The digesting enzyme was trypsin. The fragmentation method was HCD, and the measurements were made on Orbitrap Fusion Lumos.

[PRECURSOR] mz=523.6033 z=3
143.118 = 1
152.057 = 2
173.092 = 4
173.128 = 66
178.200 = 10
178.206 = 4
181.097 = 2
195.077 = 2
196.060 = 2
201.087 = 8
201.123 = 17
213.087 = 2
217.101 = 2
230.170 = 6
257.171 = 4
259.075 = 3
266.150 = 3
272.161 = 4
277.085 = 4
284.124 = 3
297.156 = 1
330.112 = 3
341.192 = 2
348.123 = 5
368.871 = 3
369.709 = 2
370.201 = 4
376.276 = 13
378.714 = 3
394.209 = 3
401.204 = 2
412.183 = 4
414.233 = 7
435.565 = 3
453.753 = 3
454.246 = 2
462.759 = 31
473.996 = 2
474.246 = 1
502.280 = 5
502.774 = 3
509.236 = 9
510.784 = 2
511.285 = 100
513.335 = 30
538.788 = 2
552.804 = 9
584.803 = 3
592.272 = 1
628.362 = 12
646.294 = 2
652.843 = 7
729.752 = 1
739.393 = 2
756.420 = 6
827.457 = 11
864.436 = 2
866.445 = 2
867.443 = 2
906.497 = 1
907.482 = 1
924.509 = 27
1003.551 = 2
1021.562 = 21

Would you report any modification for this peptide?
Modified: yes (oxidation on M5 and a TMT 6/10/11-plex tag on K12).

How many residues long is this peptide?
It has 12 residues.

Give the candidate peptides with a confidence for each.
TVAEM[Oxidation]PPAQDHK[TMT6plex]
Probability: 0.99

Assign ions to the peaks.
173.09	int(AE-CO)
173.13	a2
201.09	int(AE)
201.12	b2
230.17	tag ion
257.17	y2²⁺
259.08	int(EM[Oxidation]-H2O)
266.15	int(PPA)
272.16	b3
277.09	int(EM[Oxidation])
297.16	int(PAQ)
330.11	int(AEM[Oxidation]-H2O)
348.12	int(AEM[Oxidation])
369.71	y4-H2O²⁺
370.20	y4-NH3²⁺
376.28	y1
378.71	y4²⁺
394.21	int(PPAQ)
401.20	b4
412.18	int(PAQD)
414.23	y5²⁺
453.75	y6-H2O²⁺
454.25	y6-NH3²⁺
462.76	y6²⁺
502.28	y7-H2O²⁺
502.77	y7-NH3²⁺
509.24	int(PPAQD)
511.29	y7²⁺
513.34	y2
552.80	y8-CH4SO²⁺
584.80	y8²⁺
628.36	y3
646.29	int(PPAQDH)
739.39	y4-NH3
756.42	y4
827.46	y5
906.50	y6-H2O
907.48	y6-NH3
924.51	y6
1003.55	y7-H2O
1021.56	y7

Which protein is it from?
Trifunctional purine biosynthetic protein adenosine-3 (Gart, Q64737), residues 208 to 219.

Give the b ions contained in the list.
b2, b3 and b4.